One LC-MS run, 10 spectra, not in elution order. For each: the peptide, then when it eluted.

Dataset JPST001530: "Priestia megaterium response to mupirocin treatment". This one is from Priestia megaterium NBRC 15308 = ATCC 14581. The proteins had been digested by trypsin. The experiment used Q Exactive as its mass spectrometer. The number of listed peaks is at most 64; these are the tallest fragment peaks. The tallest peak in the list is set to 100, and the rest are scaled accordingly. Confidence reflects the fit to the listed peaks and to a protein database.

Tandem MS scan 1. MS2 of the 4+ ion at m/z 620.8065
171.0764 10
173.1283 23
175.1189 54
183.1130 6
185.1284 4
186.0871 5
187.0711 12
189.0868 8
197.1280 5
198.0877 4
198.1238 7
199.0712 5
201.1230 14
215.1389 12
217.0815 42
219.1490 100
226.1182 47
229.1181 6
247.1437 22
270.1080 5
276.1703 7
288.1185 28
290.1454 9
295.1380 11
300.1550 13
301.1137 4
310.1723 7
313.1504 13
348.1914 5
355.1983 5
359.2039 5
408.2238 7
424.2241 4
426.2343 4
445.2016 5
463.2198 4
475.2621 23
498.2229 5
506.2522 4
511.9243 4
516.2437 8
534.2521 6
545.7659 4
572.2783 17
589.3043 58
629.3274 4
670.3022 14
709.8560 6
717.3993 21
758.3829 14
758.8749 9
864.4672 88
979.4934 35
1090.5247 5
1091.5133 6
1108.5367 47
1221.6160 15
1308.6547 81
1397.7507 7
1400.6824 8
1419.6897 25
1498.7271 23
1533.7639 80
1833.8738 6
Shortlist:
1. FVTDALDANPQSIEDFKNGKDR (very strong, 99%)
Identified fragments: y1 = 175.1189, y2 = 290.1454, y4 = 475.2621, y5 = 589.3043, y6 = 717.3993, y6 2+ = 359.2039, y7 = 864.4672, y8 = 979.4934, y9 = 1108.5367, y10 = 1221.6160, y11 = 1308.6547, y13 = 1533.7639, y13 3+ = 511.9243, y16 = 1833.8738, b2 = 247.1437, b3 = 348.1914, b4 = 463.2198, b5 = 534.2521, y5-NH3 = 572.2783, y7-NH3 2+ = 424.2241, y9-H2O = 1090.5247, y9-NH3 = 1091.5133, y9-H2O 2+ = 545.7659, y12-NH3 = 1419.6897, y12-H2O 2+ = 709.8560, y13-H2O 2+ = 758.3829, y13-NH3 2+ = 758.8749, b5-H2O = 516.2437, b6-H2O = 629.3274, a2 = 219.1490, internal-VT-CO = 173.1283, internal-VT-H2O = 183.1130, internal-AL = 185.1284, internal-AN = 186.0871, internal-DA = 187.0711, internal-TD-CO = 189.0868, internal-PQ-CO = 198.1238, internal-TD-H2O = 199.0712, internal-VT = 201.1230, internal-TD = 217.0815, internal-PQ = 226.1182, internal-LD = 229.1181, internal-TDA-H2O = 270.1080, internal-FK = 276.1703, internal-TDA = 288.1185, internal-PQS-H2O = 295.1380, internal-DAL = 300.1550, internal-DAN = 301.1137, internal-PQS = 313.1504, internal-PQSI = 426.2343, internal-PQSIED = 670.3022
Retention time: 64.2 min

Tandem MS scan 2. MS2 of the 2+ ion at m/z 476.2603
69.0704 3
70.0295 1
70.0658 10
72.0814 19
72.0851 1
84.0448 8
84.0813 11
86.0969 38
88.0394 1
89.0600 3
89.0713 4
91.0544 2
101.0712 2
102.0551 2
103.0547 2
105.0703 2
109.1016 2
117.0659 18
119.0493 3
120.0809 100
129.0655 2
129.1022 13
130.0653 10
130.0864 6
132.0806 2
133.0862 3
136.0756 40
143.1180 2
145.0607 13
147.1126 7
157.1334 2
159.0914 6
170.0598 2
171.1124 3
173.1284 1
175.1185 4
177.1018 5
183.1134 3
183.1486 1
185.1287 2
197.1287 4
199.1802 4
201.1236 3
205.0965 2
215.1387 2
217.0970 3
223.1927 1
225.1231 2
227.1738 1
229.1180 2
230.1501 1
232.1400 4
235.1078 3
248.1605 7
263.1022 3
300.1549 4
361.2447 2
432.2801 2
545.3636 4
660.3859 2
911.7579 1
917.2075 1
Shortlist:
1. SGFDLALTK (very strong, 99%)
Identified fragments: y1 = 147.1126, y2 = 248.1605, y3 = 361.2447, y4 = 432.2801, y5 = 545.3636, y6 = 660.3859, b2 = 145.0607, y1-H2O = 129.1022, y1-NH3 = 130.0864, y2-H2O = 230.1501, a2 = 117.0659, internal-LA-CO = 157.1334, internal-GF-CO = 177.1018, internal-LA = 185.1287, internal-LT-H2O = 197.1287, internal-DL-CO = 201.1236, internal-GF = 205.0965, internal-LT = 215.1387, internal-DL = 229.1180, internal-FD-CO = 235.1078, internal-FD = 263.1022, internal-DLA = 300.1549, imm K-NH3 = 84.0813, imm L/I = 86.0969, imm D = 88.0394, imm F = 120.0809
Retention time: 57.9 min

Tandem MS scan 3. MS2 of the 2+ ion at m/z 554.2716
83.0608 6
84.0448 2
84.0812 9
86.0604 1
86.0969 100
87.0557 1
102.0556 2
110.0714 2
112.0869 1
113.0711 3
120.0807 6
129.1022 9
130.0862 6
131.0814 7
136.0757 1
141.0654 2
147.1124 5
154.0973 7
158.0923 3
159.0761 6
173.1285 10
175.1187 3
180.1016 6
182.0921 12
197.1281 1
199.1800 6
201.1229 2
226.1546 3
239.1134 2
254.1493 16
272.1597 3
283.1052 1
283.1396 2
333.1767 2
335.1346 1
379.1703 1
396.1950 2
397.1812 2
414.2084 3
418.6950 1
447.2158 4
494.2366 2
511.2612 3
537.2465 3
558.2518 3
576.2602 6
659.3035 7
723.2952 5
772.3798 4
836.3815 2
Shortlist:
1. ASILM(+15.99)ENGEK (very strong, 99%)
Identified fragments: y1 = 147.1124, y3 = 333.1767, y4 = 447.2158, y5 = 576.2602, y6 = 723.2952, y7 = 836.3815, y7 2+ = 418.6950, b2 = 159.0761, b3 = 272.1597, y1-H2O = 129.1022, y1-NH3 = 130.0862, y5-H2O = 558.2518, y7-CH4SO = 772.3798, b2-H2O = 141.0654, b3-H2O = 254.1493, a2 = 131.0814, internal-SI-CO = 173.1285, internal-SI = 201.1229, imm E-H2O = 84.0448, imm K-NH3 = 84.0812, imm L/I = 86.0969, imm N = 87.0557, imm E = 102.0556
Retention time: 27.3 min

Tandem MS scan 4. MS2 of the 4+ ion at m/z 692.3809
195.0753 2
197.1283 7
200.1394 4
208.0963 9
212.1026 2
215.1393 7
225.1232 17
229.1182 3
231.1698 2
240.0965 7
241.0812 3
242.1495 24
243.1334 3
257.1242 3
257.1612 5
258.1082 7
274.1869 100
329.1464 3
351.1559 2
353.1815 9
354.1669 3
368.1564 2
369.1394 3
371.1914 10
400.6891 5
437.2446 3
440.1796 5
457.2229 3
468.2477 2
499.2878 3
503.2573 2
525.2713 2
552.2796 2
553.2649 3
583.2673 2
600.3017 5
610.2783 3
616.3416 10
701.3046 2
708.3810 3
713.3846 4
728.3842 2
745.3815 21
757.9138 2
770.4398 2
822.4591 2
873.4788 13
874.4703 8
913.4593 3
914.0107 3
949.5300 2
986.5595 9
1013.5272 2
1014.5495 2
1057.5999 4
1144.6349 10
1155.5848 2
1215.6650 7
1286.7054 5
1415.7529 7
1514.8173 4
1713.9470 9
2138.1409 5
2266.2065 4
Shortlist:
1. LQELQQEAIAKVEAASALKELNDVR (very strong, 99%)
Identified fragments: y2 = 274.1869, y4 = 503.2573, y5 = 616.3416, y6 = 745.3815, y7 = 873.4788, y7 2+ = 437.2446, y8 = 986.5595, y9 = 1057.5999, y10 = 1144.6349, y11 = 1215.6650, y12 = 1286.7054, y13 = 1415.7529, y13 2+ = 708.3810, y14 = 1514.8173, y14 2+ = 757.9138, y16 = 1713.9470, y17 2+ = 914.0107, y18 2+ = 949.5300, b2 = 242.1495, b3 = 371.1914, y2-NH3 = 257.1612, y20-NH3 = 2138.1409, y21-NH3 = 2266.2065, b2-NH3 = 225.1232, b3-H2O = 353.1815, b3-NH3 = 354.1669, internal-AK = 200.1394, internal-EL-CO = 215.1393, internal-VE = 229.1182, internal-QE-H2O = 240.0965, internal-EL = 243.1334, internal-QQ = 257.1242, internal-QE = 258.1082, internal-QEA = 329.1464
Retention time: 91.0 min

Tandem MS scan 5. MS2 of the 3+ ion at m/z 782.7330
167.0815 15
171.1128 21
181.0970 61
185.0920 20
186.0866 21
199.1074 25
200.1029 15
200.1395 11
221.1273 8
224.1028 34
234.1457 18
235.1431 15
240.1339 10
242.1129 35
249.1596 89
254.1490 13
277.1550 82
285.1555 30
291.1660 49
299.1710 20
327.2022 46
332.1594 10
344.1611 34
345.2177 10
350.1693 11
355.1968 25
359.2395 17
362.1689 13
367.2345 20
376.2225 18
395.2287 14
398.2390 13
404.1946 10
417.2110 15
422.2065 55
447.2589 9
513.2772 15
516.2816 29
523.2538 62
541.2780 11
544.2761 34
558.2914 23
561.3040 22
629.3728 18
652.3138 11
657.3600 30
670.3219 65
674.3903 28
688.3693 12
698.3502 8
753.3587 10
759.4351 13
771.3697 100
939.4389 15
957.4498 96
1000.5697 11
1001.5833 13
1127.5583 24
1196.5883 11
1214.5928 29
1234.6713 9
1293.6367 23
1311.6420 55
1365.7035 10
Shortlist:
1. LYVANIPTYPSGLWTFTMGSK (very strong, 99%)
Identified fragments: y2 = 234.1457, y3 = 291.1660, y4 = 422.2065, y5 = 523.2538, y6 = 670.3219, y7 = 771.3697, y8 = 957.4498, y10 = 1127.5583, y11 = 1214.5928, y12 = 1311.6420, b2 = 277.1550, b3 = 376.2225, b4 = 447.2589, b5 = 561.3040, b6 = 674.3903, y4-H2O = 404.1946, y6-H2O = 652.3138, y7-H2O = 753.3587, y8-H2O = 939.4389, y11-H2O = 1196.5883, y12-H2O = 1293.6367, b5-NH3 = 544.2761, b6-NH3 = 657.3600, a2 = 249.1596, internal-PS-H2O = 167.0815, internal-VA = 171.1128, internal-PT-H2O = 181.0970, internal-PS = 185.0920, internal-AN = 186.0866, internal-PT = 199.1074, internal-PSG-H2O = 224.1028, internal-PSG = 242.1129, internal-VAN = 285.1555, internal-ANI = 299.1710, internal-TFT-H2O = 332.1594, internal-PTY-H2O = 344.1611, internal-TFT = 350.1693, internal-PSGL = 355.1968, internal-PTY = 362.1689, internal-VANI = 398.2390, internal-PSGLW = 541.2780
Retention time: 103.2 min

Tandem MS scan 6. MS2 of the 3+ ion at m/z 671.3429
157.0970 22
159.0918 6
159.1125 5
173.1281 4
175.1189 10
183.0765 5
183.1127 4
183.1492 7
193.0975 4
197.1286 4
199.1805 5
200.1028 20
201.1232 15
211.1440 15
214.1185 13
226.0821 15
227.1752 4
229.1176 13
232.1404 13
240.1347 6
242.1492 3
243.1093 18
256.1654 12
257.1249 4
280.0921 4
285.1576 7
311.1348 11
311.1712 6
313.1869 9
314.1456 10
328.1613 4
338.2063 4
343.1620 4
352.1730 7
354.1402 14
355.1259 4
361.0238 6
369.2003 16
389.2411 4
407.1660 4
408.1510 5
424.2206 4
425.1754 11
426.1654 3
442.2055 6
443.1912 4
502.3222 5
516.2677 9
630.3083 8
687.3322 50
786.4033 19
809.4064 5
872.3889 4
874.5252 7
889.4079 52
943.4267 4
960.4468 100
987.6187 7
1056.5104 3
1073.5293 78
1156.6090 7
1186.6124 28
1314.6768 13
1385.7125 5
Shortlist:
1. GVVENQAQIIACVGNFHGR (very strong, 99%)
Identified fragments: y1 = 175.1189, y2 = 232.1404, y3 = 369.2003, y4 = 516.2677, y5 = 630.3083, y6 = 687.3322, y7 = 786.4033, y8 = 889.4079, y9 = 960.4468, y10 = 1073.5293, y11 = 1186.6124, y12 = 1314.6768, y13 = 1385.7125, b2 = 157.0970, b3 = 256.1654, y3-NH3 = 352.1730, y8-NH3 = 872.3889, y9-NH3 = 943.4267, y10-NH3 = 1056.5104, internal-II-CO = 199.1805, internal-QA = 200.1028, internal-VE-CO = 201.1232, internal-II = 227.1752, internal-VE = 229.1176, internal-QI = 242.1492, internal-NQ = 243.1093, internal-AQI = 313.1869, internal-NQA = 314.1456, internal-QAQ = 328.1613, internal-VEN = 343.1620, internal-NQAQ = 442.2055, internal-ENQA = 443.1912
Looks chimeric with: VNAALSTAILLEK, 2+, precursor 671.90. Ions: b2 = 214.1185, b3 = 285.1576, y3 = 389.2411, y4 = 502.3222, y8 = 874.5252
Retention time: 75.5 min

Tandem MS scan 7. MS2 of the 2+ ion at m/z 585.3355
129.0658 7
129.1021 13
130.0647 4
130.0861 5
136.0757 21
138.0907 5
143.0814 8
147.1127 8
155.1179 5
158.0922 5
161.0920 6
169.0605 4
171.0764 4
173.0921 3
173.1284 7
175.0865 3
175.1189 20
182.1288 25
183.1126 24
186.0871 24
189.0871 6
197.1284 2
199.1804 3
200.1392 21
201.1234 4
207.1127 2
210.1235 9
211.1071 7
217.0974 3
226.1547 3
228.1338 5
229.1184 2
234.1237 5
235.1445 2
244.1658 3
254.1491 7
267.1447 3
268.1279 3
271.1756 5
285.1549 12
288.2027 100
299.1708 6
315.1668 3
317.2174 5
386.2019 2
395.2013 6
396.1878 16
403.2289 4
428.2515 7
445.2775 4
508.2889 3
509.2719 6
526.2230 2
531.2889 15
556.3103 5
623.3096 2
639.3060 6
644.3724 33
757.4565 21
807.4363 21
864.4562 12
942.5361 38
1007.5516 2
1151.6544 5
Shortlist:
1. QVGQLIQDLR (very strong, 99%)
Identified fragments: y1 = 175.1189, y2 = 288.2027, y3 = 403.2289, y4 = 531.2889, y5 = 644.3724, y6 = 757.4565, y8 = 942.5361, b2 = 228.1338, b3 = 285.1549, y1-NH3 = 158.0922, y2-NH3 = 271.1756, y3-NH3 = 386.2019, b2-H2O = 210.1235, b2-NH3 = 211.1071, b3-H2O = 267.1447, b3-NH3 = 268.1279, b4-H2O = 395.2013, b4-NH3 = 396.1878, b5-H2O = 508.2889, b5-NH3 = 509.2719, b8-H2O = 864.4562, a2 = 200.1392, internal-GQ = 186.0871, internal-DL-CO = 201.1234, internal-DL = 229.1184, internal-GQL = 299.1708
Looks chimeric with: STTASNLATVYAQQGLK, 3+, precursor 584.98. Ions: y1 = 147.1127, b2 = 189.0871, y3 = 317.2174, y4 = 445.2775, y7 = 807.4363, y9 = 1007.5516
Retention time: 58.8 min

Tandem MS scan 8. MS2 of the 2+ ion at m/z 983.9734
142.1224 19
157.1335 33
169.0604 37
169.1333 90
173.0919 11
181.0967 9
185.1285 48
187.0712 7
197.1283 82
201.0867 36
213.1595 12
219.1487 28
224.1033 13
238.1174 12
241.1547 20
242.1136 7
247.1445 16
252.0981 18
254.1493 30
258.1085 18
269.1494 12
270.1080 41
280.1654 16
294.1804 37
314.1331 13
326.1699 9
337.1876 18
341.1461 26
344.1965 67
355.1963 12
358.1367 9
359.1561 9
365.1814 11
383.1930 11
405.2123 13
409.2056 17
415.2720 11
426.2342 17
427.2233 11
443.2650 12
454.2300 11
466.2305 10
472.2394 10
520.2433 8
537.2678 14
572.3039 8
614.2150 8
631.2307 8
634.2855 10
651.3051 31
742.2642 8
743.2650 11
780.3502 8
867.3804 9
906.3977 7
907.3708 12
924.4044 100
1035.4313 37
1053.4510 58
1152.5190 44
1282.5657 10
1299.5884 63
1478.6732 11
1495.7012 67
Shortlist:
1. LAEGTPVFVEGSENNEFK (very strong, 99%)
Identified fragments: y2 = 294.1804, y4 = 537.2678, y5 = 651.3051, y6 = 780.3502, y7 = 867.3804, y8 = 924.4044, y9 = 1053.4510, y10 = 1152.5190, y11 = 1299.5884, y13 = 1495.7012, b2 = 185.1285, b5 = 472.2394, y3-H2O = 405.2123, y4-NH3 = 520.2433, y5-NH3 = 634.2855, y8-H2O = 906.3977, y8-NH3 = 907.3708, y9-H2O = 1035.4313, y11-NH3 = 1282.5657, y13-NH3 = 1478.6732, b5-H2O = 454.2300, a2 = 157.1335, internal-EG-H2O = 169.0604, internal-PV-CO = 169.1333, internal-AE-CO = 173.0919, internal-EG = 187.0712, internal-PV = 197.1283, internal-AE = 201.0867, internal-VF-CO = 219.1487, internal-VF = 247.1445, internal-AEG = 258.1085, internal-PVF = 344.1965, internal-GTPV = 355.1963, internal-ENN = 358.1367, internal-AEGT = 359.1561, internal-PVFV = 443.2650, internal-PVFVE = 572.3039
Retention time: 66.6 min

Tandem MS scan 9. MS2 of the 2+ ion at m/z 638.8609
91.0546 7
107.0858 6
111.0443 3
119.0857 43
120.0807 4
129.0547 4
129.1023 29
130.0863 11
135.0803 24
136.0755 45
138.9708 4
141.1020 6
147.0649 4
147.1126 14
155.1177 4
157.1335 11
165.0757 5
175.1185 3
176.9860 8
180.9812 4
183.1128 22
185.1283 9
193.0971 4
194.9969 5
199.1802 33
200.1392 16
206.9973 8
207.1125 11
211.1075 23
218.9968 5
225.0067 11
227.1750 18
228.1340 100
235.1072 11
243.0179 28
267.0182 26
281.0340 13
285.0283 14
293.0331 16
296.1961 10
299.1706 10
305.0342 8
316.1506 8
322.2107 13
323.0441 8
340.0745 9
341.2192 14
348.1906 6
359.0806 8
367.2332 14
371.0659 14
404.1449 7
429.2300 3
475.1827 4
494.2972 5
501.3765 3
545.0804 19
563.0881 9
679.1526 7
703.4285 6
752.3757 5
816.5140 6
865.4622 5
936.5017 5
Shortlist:
1. INLAIEEYALK (very strong, 99%)
Identified fragments: y1 = 147.1126, y4 = 494.2972, y6 = 752.3757, y7 = 865.4622, y8 = 936.5017, b2 = 228.1340, b3 = 341.2192, y1-H2O = 129.1023, y1-NH3 = 130.0863, b2-NH3 = 211.1075, a2 = 200.1392, internal-NLA = 299.1706, internal-YAL = 348.1906, imm Y = 136.0755
Retention time: 80.5 min

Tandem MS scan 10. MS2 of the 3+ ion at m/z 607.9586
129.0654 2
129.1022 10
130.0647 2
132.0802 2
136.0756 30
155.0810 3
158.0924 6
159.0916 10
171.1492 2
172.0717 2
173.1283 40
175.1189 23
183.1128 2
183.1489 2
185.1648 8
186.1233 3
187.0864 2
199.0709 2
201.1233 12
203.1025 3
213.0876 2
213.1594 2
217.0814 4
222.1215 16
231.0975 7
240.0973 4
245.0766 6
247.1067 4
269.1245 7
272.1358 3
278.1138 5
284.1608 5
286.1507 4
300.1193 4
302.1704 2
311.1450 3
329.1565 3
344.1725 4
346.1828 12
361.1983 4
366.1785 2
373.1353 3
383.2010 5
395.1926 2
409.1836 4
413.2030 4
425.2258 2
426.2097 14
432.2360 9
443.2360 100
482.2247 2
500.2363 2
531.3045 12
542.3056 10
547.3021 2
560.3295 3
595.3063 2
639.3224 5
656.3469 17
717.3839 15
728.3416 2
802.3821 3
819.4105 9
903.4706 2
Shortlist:
1. SLTESLDEQYNVPGNR (very strong, 99%)
Identified fragments: y1 = 175.1189, y3 = 346.1828, y4 = 443.2360, y4 2+ = 222.1215, y5 = 542.3056, y6 = 656.3469, y7 = 819.4105, b2 = 201.1233, b3 = 302.1704, y1-NH3 = 158.0924, y2-NH3 = 272.1358, y3-NH3 = 329.1565, y4-H2O = 425.2258, y4-NH3 = 426.2097, y6-NH3 = 639.3224, y7-NH3 = 802.3821, b2-H2O = 183.1128, b3-H2O = 284.1608, b4-H2O = 413.2030, b5-H2O = 500.2363, b7-H2O = 728.3416, a2 = 173.1283, internal-PG = 155.0810, internal-GN = 172.0717, internal-ES-H2O = 199.0709, internal-TE-CO = 203.1025, internal-TE-H2O = 213.0876, internal-ES = 217.0814, internal-TE = 231.0975, internal-DE = 245.0766, internal-PGN = 269.1245, internal-YN = 278.1138, internal-DEQ = 373.1353, imm Y = 136.0756
Retention time: 57.1 min